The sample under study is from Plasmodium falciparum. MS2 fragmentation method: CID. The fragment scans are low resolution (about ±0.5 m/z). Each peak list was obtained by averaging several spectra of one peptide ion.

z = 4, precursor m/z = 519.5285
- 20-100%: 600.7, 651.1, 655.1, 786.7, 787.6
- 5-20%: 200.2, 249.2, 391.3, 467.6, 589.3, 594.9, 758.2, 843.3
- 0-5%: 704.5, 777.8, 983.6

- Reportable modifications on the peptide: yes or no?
  Negative.

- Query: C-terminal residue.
  K, that is, lysine.

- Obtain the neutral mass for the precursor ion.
  Computed: 2074.085 Da. Method: (m/z − 1.00728) × 4.

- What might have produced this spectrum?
    LYNLGDVFNHVVDISNKK [99%]

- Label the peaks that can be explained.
  589.3 → y5
704.5 → y6
651.1 → y11^2
467.6 → y12^3
758.2 → y13^2
786.7 → y14^2
843.3 → y15^2
600.7 → y16^3
655.1 → y17^3
391.3 → b3
249.2 → a2